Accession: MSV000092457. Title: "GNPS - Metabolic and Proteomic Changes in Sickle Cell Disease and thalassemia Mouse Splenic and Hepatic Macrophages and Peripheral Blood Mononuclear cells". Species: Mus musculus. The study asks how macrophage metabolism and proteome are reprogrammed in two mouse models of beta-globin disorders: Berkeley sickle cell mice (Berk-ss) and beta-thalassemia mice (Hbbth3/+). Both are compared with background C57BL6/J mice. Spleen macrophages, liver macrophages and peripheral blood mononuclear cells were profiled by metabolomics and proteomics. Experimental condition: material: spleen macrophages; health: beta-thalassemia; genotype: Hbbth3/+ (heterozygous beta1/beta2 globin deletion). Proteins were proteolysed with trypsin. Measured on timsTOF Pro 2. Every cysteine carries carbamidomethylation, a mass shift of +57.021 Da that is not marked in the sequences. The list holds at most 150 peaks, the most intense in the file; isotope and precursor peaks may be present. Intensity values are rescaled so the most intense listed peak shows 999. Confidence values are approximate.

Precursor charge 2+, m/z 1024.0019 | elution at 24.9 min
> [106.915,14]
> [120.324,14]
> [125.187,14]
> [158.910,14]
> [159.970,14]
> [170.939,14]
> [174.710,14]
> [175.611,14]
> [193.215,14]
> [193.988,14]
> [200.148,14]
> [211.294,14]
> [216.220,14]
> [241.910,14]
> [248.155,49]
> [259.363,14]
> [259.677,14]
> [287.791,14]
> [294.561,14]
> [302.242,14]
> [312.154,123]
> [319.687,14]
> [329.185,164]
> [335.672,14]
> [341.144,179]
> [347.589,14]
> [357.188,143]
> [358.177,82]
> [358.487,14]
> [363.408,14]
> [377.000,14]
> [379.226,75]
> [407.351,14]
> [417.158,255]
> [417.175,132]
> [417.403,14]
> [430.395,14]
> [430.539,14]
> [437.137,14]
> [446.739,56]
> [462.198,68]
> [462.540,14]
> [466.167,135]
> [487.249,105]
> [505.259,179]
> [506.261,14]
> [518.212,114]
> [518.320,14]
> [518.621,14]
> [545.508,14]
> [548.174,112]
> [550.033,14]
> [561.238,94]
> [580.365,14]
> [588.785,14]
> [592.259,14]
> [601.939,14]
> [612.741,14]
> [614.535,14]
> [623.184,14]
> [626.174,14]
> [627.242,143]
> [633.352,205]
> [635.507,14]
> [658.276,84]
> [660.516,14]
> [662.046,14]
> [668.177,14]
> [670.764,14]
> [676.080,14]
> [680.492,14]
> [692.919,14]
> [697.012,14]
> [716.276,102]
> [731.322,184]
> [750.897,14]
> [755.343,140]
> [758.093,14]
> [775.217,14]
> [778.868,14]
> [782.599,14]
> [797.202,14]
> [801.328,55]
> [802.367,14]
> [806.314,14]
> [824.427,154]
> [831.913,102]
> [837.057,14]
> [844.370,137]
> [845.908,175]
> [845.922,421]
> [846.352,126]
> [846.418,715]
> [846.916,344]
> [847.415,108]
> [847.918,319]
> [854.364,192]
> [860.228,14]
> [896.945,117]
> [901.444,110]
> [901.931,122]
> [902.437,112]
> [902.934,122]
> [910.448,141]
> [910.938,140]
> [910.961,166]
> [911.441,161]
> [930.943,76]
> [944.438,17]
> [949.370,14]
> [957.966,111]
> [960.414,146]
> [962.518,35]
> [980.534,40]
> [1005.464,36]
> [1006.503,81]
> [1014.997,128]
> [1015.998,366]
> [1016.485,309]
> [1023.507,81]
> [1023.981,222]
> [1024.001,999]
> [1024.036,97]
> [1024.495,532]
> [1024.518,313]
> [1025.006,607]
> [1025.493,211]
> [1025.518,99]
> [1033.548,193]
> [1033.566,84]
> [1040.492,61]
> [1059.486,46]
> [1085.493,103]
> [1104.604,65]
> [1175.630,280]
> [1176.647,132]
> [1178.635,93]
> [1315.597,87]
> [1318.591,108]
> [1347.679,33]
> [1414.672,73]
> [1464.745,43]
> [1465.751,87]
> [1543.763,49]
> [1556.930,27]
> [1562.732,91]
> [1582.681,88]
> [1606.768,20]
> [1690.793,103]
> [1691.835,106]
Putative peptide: NLEPEW[Dioxidation]AAAATEVKEQTK - very likely, 85%
Mods: dioxidation on W6
Molecular formula: C88H139N23O33
Precursor error: -0.6 ppm
Share of listed intensity explained: 44%
Observed mass: 2045.989 Da
Order not fixed by the main ion series: N1-L2, P4-E5, T11-E12, E15-K18
Peak labels: 505.259 = y4 | 633.352 = y5 +K | 962.518 = y8 +TEV | 1033.548 = y9 +A | 1104.604 = y10 +A | 1175.630 = y11 +A | 1464.745 = y13 +W[Dioxidation]A | 845.922 = y15^2+ +PE | 910.448 = y16^2+ +E | 801.328 = b6 | 1085.493 = b10 | 1315.597 = b12 +TE | 1414.672 = b13 +V | 487.249 = y4-H2O | 901.444 = y16-H2O^2+ | 901.931 = y16-NH3^2+ | 957.966 = y17-H2O^2+ | 854.364 = b7-H2O | 329.185 = a3 | 1014.997 = prec-H2O^2+ | 1024.001 = prec^2+ | 506.261 = y4 M+1 | 846.418 = y15^2+ M+1 | 846.916 = y15^2+ M+2 | 847.415 = y15^2+ M+3 | 902.437 = y16-NH3^2+ M+1 | 902.934 = y16-NH3^2+ M+2 | 1024.495 = prec^2+ M+1 | 1025.006 = prec^2+ M+2